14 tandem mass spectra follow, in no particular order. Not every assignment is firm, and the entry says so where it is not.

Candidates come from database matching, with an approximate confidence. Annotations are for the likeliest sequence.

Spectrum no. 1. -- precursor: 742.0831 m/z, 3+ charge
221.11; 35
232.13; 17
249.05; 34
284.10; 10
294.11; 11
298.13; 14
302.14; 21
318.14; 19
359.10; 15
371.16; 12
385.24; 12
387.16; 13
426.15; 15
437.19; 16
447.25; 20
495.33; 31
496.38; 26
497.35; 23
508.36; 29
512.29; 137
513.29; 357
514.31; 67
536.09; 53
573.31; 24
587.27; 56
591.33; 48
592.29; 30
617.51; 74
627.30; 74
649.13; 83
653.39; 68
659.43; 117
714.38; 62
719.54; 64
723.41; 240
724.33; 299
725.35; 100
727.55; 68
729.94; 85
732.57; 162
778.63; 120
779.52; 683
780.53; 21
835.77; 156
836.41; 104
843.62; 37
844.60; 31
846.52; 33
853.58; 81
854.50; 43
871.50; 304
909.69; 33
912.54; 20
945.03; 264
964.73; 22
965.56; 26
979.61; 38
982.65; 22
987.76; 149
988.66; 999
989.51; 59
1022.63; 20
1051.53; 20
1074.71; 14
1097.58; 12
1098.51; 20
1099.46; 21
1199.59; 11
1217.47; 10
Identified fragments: y6 at 723.41, y13++ at 779.52, y14++ at 836.41, y15++ at 871.50, y16++ at 945.03, y17++ at 988.66, y17+++ at 659.43, b2 at 249.05, a2 at 221.11
Proposed peptide: TFSFAIPLIEK[Label:2H(4)]LHGELQDR[Label:13C(6)]
Conf.: 0.99
Chemical formula: C96[13C]6H156[2H]4N26O29
Precursor mass error: -1.0 ppm
Matched intensity: 46%
Organism: Homo sapiens
Neutral mass: 2223.227 Da

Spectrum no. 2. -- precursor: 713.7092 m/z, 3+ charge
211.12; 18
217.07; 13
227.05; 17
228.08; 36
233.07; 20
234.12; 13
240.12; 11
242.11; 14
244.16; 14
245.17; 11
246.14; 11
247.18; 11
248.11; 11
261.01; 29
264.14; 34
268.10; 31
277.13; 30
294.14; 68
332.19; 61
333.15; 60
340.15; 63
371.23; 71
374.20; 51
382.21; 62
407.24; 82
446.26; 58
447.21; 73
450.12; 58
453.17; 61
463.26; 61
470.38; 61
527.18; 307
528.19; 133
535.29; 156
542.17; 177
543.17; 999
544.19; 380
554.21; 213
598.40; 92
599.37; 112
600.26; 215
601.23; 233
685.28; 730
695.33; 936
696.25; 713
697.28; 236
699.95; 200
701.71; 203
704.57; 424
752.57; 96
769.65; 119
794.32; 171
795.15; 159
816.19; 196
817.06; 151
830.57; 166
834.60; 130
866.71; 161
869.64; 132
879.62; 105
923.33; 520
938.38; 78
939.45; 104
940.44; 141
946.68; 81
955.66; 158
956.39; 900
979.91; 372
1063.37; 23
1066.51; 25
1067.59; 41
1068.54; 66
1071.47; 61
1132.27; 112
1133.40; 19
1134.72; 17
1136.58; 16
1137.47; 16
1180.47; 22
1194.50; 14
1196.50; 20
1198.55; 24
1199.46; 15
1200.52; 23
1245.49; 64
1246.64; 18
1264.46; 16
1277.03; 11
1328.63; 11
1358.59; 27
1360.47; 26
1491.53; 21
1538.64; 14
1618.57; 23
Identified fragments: y2 at 294.14, y3 at 407.24, y4 at 535.29, y4++ at 268.10, y7 at 939.45, y8 at 1068.54, y9++ at 600.26, y12++ at 769.65, y15++ at 956.39, b2 at 228.08, b8 at 940.44, b9 at 1071.47, b10 at 1200.52, b11 at 1360.47, b12 at 1491.53, b14++ at 866.71, b15++ at 923.33, b16++ at 979.91, y2-NH3 at 277.13, b9-H2O++ at 527.18, b5 or b10++ at 601.23, b13-H2O++ or b13-NH3++ at 794.32
Proposed peptide: VQPYLPELMEC[Carbamidomethyl]MLQLLR[Label:13C(6)]
Conf.: 0.99
Chemical formula: C89[13C]6H157N23O26S3
Precursor mass error: +1.1 ppm
Matched intensity: 31%
Organism: Homo sapiens
Neutral mass: 2138.106 Da

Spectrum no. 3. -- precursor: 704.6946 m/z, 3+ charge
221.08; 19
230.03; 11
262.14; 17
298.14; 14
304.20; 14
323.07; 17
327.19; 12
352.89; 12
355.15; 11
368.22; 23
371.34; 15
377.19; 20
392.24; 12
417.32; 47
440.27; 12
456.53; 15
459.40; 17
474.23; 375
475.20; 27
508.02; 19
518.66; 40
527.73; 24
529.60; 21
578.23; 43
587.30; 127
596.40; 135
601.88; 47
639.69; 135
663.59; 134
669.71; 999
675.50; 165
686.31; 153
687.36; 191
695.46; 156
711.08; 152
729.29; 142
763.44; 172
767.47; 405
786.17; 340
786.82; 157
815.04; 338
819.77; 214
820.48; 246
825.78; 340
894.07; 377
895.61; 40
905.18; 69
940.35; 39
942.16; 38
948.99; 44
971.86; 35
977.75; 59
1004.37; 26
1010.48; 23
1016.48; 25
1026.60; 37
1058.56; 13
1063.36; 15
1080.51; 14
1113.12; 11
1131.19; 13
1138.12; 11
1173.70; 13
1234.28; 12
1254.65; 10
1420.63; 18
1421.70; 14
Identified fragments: y3 at 417.32, y4 at 474.23, y5 at 587.30, y7 at 729.29, y12++ at 687.36, b3 at 368.22, b13++ at 763.44, b14++ at 819.77, b16++ at 905.18, y4 iso1 at 475.20
Proposed peptide: GYFEELITM[Carbamidomethyl]LEAALGLER
Conf.: 0.15
Runners-up: GYFE[Carbamidomethyl]ELITMLEAALGLER [0.10]; GYFEE[Carbamidomethyl]LITMLEAALGLER [0.10]
The peaks do not settle the modification site.
Neutral mass: 2111.062 Da

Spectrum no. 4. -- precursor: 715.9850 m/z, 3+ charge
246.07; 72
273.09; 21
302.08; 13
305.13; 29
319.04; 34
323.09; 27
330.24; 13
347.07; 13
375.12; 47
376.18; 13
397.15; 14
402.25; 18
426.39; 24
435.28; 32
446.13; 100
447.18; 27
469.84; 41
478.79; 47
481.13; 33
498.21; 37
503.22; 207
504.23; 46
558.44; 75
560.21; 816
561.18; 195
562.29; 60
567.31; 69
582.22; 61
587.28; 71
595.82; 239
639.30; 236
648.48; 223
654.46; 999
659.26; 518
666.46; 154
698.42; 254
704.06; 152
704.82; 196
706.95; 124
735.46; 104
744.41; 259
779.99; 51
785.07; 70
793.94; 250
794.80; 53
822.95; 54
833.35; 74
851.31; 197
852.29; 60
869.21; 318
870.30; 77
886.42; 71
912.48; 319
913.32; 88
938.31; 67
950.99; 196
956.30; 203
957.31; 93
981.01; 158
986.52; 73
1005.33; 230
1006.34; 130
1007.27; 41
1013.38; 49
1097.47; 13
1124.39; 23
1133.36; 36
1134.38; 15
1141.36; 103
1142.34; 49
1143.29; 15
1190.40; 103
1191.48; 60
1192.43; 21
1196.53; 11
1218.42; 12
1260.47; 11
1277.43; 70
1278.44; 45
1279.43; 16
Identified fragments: y8++ at 446.13, y10 at 1190.40, y10++ at 595.82, y12++ at 704.82, y15+++ at 560.21, b5 at 582.22, b6 at 639.30, b9 at 956.30, b9++ at 478.79, y2-NH3 at 273.09, b9-H2O at 938.31, b10-H2O at 1124.39, y9++ or y13+++ at 503.22, y17+++ or y6-NH3 at 659.26, b9 iso1 at 957.31, y10 iso1 at 1191.48
Proposed peptide: NGEDLGVAFWISKDSLADR and an iron(III) ion in place of three protons (+52.911 Da), position not fixed by the fragments
Conf.: 0.90
Organism: Homo sapiens
Neutral mass: 2144.933 Da

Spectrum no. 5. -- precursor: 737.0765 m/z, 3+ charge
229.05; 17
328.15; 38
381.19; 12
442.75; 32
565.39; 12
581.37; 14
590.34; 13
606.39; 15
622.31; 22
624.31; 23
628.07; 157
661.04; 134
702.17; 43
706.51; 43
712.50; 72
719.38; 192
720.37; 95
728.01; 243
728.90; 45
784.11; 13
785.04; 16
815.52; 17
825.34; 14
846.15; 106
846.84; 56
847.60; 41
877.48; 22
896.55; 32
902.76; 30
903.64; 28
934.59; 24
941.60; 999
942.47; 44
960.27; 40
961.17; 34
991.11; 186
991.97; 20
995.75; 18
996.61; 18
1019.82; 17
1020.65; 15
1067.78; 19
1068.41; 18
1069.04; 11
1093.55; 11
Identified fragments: y7++ at 442.75, b9-NH3 at 896.55
Proposed peptide: GLSVNKNTVQGIINFYTALR via the M+1 peak
Conf.: 0.45
Neutral mass: 2208.208 Da (M+1 peak)

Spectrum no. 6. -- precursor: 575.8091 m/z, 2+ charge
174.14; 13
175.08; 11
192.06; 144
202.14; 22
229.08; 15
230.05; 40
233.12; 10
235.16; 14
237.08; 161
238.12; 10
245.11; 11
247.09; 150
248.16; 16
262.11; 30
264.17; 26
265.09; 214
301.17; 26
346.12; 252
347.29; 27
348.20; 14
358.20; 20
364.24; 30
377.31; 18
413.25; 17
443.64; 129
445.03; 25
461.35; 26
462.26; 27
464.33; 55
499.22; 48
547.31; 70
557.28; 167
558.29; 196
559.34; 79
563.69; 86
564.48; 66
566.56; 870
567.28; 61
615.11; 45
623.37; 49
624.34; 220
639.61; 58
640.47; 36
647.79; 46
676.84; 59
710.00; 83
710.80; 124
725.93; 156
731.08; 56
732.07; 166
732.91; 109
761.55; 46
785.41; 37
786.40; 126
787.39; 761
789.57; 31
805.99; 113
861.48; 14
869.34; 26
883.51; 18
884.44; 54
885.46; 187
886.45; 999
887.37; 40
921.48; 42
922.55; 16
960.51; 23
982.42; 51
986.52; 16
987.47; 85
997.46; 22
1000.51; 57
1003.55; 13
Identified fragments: y2 at 264.17, y3 at 377.31, y4 at 464.33, y5 at 624.34, y6 at 787.39, y7 at 886.45, y7++ at 443.64, y8 at 987.47, b2 at 265.09, b3 at 364.24, b7 at 887.37, b8 at 1000.51, b2-H2O at 247.09, b3-H2O at 346.12, b8-H2O at 982.42, a2 at 237.08, a4 at 499.22, prec-H2O++ at 566.56
Proposed peptide: YTVYC[Carbamidomethyl]SLIK[Label:2H(4)]
Conf.: 0.99
Chemical formula: C53H79[2H]4N11O15S
Precursor mass error: -0.5 ppm
Matched intensity: 58%
Organism: Homo sapiens
Neutral mass: 1149.604 Da

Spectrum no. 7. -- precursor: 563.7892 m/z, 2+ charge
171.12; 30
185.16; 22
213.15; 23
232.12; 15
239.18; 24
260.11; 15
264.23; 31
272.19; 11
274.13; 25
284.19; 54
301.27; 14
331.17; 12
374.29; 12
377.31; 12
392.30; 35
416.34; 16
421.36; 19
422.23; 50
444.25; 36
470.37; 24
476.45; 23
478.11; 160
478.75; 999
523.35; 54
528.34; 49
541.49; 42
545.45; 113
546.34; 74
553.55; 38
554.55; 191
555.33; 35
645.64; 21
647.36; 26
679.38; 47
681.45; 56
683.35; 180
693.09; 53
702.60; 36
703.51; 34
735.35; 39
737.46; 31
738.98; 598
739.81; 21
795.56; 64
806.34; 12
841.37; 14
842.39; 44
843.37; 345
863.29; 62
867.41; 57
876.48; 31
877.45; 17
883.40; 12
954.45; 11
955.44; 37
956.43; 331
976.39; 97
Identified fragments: y2 at 264.23, y3 at 392.30, y4 at 523.35, y5 at 683.35, y6 at 843.37, y6++ at 422.23, y7 at 956.43, y7++ at 478.75, y8++ at 528.34, b2 at 171.12, b3 at 284.19, b4 at 444.25, b6 at 735.35, b7 at 863.29, b8 at 976.39, y3-H2O at 374.29, prec-H2O++ at 554.55
Proposed peptide: AVLC[Carbamidomethyl]C[Carbamidomethyl]MQLK[Label:2H(4)]
Conf.: 0.99
Chemical formula: C46H79[2H]4N13O13S3
Precursor mass error: -0.7 ppm
Matched intensity: 57%
Organism: Homo sapiens
Neutral mass: 1125.564 Da

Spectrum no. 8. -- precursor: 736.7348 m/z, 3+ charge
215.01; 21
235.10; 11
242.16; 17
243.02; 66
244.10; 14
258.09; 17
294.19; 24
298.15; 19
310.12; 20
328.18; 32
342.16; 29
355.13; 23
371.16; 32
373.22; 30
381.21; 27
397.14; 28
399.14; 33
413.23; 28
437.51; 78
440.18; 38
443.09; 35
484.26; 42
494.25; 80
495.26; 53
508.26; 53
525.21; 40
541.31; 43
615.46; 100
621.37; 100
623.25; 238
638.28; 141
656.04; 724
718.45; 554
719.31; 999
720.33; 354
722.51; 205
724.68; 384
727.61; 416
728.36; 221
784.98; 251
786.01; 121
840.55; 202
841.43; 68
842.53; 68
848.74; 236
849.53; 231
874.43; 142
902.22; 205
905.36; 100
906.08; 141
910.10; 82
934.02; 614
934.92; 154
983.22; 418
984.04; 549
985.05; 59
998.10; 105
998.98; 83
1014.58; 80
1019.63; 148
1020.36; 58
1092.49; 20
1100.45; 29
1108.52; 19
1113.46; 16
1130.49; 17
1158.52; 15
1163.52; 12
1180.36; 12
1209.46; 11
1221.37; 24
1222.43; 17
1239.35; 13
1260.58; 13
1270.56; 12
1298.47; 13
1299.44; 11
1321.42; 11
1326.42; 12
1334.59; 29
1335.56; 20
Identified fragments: y3 at 397.14, y4 at 525.21, y5 at 638.28, y7 at 874.43, y9 at 1100.45, y13++ at 784.98, y14++ at 848.74, y15++ at 905.36, y16++ at 934.02, y17++ at 983.22, y17+++ at 656.04, b2 at 243.02, b3 at 342.16, b4 at 399.14, b10 at 1108.52, b12 at 1334.59, b18++ at 1014.58, y4-NH3 at 508.26, y5-NH3 at 621.37, y6-H2O at 719.31, b4-H2O at 381.21, b13-H2O++ at 727.61, a2 at 215.01, y16+++ or b6-NH3 at 623.25, y6-H2O iso1 at 720.33, b12 iso1 at 1335.56
Proposed peptide: LEVGIQAMEHLIHVLQTDR[Label:13C(6)]
Conf.: 0.98
Chemical formula: C90[13C]6H160N28O29S
Precursor mass error: -0.1 ppm
Matched intensity: 53%
Organism: Homo sapiens
Neutral mass: 2207.183 Da

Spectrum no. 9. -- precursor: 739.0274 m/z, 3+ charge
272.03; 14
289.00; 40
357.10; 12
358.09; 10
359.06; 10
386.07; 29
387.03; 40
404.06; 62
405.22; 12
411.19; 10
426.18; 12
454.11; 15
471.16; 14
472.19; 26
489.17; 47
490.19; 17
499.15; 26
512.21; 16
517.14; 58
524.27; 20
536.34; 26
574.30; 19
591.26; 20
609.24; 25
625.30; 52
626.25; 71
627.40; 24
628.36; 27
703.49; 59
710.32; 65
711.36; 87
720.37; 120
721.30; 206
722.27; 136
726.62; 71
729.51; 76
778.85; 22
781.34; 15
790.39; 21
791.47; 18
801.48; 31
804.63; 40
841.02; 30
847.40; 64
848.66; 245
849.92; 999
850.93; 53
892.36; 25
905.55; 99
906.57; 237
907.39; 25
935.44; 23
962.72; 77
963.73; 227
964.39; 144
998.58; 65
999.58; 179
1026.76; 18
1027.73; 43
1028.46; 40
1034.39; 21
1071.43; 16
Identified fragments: y6 at 804.63, y7 at 935.44, y8++ at 536.34, y14++ at 849.92, y15++ at 906.57, y16++ at 963.73, y17++ at 999.58, b3 at 289.00, b4 at 404.06, b5 at 517.14, b4-H2O at 386.07, b5-H2O at 499.15, b4 iso1 at 405.22
Proposed peptide: C[Carbamidomethyl]GADIPSQEADK[Label:13C(6)15N(2)]MFFLIEK[Label:13C(6)15N(2)]
Conf.: 0.99
Chemical formula: C85[13C]12H151N19[15N]4O31S2
Precursor mass error: -3.1 ppm
Matched intensity: 45%
Organism: Homo sapiens
Neutral mass: 2214.060 Da

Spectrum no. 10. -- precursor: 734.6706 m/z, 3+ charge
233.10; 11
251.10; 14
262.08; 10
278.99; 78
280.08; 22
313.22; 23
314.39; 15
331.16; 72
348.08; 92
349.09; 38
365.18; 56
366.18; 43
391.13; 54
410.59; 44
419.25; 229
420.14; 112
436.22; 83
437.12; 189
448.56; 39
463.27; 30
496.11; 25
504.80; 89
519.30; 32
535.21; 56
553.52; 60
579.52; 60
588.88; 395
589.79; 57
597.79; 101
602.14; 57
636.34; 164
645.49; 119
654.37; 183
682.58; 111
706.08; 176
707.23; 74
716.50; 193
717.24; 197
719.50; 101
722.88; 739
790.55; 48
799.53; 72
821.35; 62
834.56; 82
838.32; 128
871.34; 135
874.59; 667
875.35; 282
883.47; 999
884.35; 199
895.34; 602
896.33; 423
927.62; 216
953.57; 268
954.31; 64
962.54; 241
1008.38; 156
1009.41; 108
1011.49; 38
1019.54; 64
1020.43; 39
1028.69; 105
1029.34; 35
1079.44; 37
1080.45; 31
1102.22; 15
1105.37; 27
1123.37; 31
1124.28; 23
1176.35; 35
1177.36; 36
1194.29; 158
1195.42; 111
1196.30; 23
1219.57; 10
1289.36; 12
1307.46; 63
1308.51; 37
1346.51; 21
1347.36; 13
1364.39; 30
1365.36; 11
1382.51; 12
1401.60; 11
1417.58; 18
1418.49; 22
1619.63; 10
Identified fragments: no assignments
Proposed peptide: no confident match
Neutral mass: 2200.990 Da

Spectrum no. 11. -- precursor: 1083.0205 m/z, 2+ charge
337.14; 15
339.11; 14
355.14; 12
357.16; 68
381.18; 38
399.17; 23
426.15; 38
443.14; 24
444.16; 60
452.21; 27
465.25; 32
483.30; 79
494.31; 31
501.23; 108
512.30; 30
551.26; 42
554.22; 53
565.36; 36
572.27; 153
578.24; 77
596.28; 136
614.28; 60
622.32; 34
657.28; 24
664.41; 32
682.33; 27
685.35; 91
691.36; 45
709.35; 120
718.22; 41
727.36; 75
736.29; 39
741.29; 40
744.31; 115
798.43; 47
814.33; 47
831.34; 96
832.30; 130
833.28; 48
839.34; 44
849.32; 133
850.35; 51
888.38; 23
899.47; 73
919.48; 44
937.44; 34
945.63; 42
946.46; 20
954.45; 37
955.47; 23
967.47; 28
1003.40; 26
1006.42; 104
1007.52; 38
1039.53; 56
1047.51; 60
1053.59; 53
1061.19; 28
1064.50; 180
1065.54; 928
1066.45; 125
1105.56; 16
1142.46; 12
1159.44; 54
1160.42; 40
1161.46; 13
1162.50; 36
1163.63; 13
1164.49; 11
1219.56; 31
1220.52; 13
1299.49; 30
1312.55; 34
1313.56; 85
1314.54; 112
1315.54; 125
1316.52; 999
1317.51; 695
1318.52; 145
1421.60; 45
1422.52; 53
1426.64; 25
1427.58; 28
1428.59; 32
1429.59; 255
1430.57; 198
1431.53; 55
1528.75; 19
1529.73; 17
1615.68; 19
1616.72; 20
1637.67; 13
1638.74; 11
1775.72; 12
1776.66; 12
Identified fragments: y5 at 657.28, y6 at 744.31, y8 at 1006.42, y10 at 1162.50, y11 at 1219.56, y12 at 1316.52, y13 at 1429.59, y16++ at 888.38, b6 at 736.29, b7 at 849.32, b9 at 1003.40, b11 at 1159.44, b13 at 1421.60, b15 at 1637.67, y6-NH3 at 727.36, y12-NH3 at 1299.49, b6-H2O at 718.22, b7-H2O at 831.34, b7-NH3 at 832.30, b11-NH3 at 1142.46, b7-NH3 iso1 at 833.28, b7 iso1 at 850.35, y8 iso1 at 1007.52, b11 iso1 at 1160.42, y10 iso1 at 1163.63, y11 iso1 at 1220.52, y12 iso1 at 1317.51, y13 iso1 at 1430.57, b15 iso1 at 1638.74
Proposed peptide: FQNC[Carbamidomethyl]SVLPGGVYVSETQNR[Label:13C(6)15N(4)]
Conf.: 0.99
Chemical formula: C86[13C]6H143N23[15N]4O31S
Precursor mass error: +0.8 ppm
Matched intensity: 44%
Organism: Homo sapiens
Neutral mass: 2164.026 Da

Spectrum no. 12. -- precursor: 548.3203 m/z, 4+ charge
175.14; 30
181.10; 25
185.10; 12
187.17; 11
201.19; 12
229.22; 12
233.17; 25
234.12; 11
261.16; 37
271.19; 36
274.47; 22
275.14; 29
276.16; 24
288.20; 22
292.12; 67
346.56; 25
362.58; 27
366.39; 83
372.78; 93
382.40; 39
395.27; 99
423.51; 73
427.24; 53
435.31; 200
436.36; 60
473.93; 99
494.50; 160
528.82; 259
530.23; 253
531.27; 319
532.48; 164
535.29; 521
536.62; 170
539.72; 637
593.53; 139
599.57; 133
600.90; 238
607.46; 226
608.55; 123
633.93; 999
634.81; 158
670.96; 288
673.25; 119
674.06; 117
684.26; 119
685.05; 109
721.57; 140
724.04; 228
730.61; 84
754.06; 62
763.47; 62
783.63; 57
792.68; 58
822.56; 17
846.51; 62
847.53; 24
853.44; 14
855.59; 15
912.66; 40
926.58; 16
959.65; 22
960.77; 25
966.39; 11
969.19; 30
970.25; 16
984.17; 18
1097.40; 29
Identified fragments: y6++ at 366.39, y7 at 846.51, y8 at 959.65, y13++ at 724.04, y14++ at 792.68, y14+++ at 528.82, y16+++ at 599.57, b3 at 395.27, b5 at 607.46, b6++ at 372.78, b9++ at 494.50, b13++ at 730.61, b16++ at 912.66, b17++ at 969.19, y14-H2O++ at 783.63, b13-H2O++ at 721.57, y10-H2O++ or y16-H2O+++ at 593.53, b12++ or y12++ at 673.25, y7 iso1 at 847.53
Proposed peptide: R[Label:13C(6)15N(4)]LDLVHTAALMLDK[Label:13C(6)15N(2)]NNLVK[Label:13C(6)15N(2)]
Conf.: 0.99
Chemical formula: C77[13C]18H166N20[15N]8O27S
Precursor mass error: -2.0 ppm
Matched intensity: 27%
Organism: Homo sapiens
Neutral mass: 2189.252 Da

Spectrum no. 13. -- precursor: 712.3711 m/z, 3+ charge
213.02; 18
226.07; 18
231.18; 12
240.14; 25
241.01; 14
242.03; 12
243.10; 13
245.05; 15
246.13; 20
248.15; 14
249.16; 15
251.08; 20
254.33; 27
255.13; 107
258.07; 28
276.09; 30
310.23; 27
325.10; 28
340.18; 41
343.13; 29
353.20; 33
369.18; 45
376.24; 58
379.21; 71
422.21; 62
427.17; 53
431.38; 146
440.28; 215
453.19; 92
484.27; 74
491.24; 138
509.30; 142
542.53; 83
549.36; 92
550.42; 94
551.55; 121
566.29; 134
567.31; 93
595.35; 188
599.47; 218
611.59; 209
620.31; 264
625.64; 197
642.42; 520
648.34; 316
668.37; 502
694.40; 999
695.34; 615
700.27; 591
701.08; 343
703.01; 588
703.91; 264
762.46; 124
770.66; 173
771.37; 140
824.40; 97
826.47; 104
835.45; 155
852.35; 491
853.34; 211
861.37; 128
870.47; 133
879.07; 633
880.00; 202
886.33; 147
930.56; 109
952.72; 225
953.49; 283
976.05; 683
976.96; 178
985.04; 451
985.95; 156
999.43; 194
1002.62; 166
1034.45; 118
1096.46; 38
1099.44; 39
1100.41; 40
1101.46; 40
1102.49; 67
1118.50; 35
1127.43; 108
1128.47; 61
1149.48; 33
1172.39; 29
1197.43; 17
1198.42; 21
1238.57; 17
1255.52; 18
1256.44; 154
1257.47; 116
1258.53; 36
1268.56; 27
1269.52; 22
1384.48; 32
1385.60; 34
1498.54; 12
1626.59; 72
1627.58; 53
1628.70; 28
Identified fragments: y3 at 422.21, y4 at 509.30, y4++ at 255.13, y6++ at 376.24, y7++ at 440.28, y10++ at 642.42, y12++ at 770.66, y13++ at 835.45, y14++ at 879.07, b2 at 213.02, b3 at 379.21, b5 at 595.35, b7 at 852.35, b8 at 999.43, b9 at 1127.43, b10 at 1256.44, b11 at 1384.48, b13 at 1626.59, b16++ at 976.05, y7-H2O at 861.37, y9-H2O at 1118.50, y13-H2O++ at 826.47, y16-H2O++ at 1002.62, a7 at 824.40, y4-H2O or b8-H2O++ at 491.24, b7 iso1 at 853.34, b9 iso1 at 1128.47, b10 iso1 at 1257.47, b11 iso1 at 1385.60, b13 iso1 at 1627.58
Proposed peptide: IVR[Label:13C(6)15N(4)]SEQEFQEQLESAR[Label:13C(6)15N(4)]R[Label:13C(6)15N(4)]
Conf.: 0.99
Chemical formula: C70[13C]18H145N17[15N]12O31
Precursor mass error: +0.3 ppm
Matched intensity: 36%
Organism: Homo sapiens
Neutral mass: 2134.091 Da

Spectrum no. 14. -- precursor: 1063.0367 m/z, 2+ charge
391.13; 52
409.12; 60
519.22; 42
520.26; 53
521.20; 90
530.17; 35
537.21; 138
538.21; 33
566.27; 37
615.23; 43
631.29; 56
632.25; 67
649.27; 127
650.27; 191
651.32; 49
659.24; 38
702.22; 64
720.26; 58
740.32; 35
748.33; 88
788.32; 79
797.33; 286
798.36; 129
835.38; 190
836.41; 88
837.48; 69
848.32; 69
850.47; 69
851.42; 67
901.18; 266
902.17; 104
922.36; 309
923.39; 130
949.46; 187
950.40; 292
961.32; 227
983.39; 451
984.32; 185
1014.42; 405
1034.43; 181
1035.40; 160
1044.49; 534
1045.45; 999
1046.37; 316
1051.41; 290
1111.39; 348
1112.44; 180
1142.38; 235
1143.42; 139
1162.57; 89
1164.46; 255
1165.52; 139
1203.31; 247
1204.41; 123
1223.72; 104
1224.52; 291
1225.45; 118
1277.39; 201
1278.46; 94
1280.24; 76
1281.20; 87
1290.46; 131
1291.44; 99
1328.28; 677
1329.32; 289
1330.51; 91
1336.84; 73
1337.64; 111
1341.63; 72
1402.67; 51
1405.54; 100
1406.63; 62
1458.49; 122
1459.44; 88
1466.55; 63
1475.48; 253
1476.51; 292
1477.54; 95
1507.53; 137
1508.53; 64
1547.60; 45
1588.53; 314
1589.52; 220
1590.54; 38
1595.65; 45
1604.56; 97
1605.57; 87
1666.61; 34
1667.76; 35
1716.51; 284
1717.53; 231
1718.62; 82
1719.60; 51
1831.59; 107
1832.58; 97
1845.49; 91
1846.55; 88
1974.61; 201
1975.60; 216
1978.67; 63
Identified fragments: y3 at 409.12, y4 at 537.21, y5 at 650.27, y6 at 797.33, y7 at 983.39, y8 at 1111.39, y9 at 1224.52, y10 at 1337.64, y11 at 1466.55, y12 at 1595.65, y13 at 1666.61, b5 at 530.17, b6 at 659.24, b7 at 788.32, b8 at 901.18, b9 at 1014.42, b10 at 1142.38, b11 at 1328.28, b12 at 1475.48, b13 at 1588.53, b14 at 1716.51, b16 at 1974.61, y3-H2O at 391.13, y4-H2O at 519.22, y4-NH3 at 520.26, y5-H2O at 632.25, b12-NH3 at 1458.49, a6 at 631.29, y4 iso1 at 538.21, y5 iso1 at 651.32, y6 iso1 at 798.36, b8 iso1 at 902.17, y7 iso1 at 984.32, y8 iso1 at 1112.44, b10 iso1 at 1143.42, y9 iso1 at 1225.45, b11 iso1 at 1329.32, b12-NH3 iso1 at 1459.44, b12 iso1 at 1476.51, b13 iso1 at 1589.52, y13 iso1 at 1667.76, b14 iso1 at 1717.53, b16 iso1 at 1975.60
Proposed peptide: DTELAEELLQWFLQEEK[Label:2H(4)]
Conf.: 0.99
Chemical formula: C96H141[2H]4N21O33
Precursor mass error: +1.1 ppm
Matched intensity: 49%
Organism: Homo sapiens
Neutral mass: 2124.059 Da

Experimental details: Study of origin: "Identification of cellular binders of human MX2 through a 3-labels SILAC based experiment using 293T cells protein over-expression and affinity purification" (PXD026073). Species: Homo sapiens. The digesting enzyme was trypsin. The instrument used was LTQ Orbitrap Velos. Fragment tolerance: 0.5 m/z.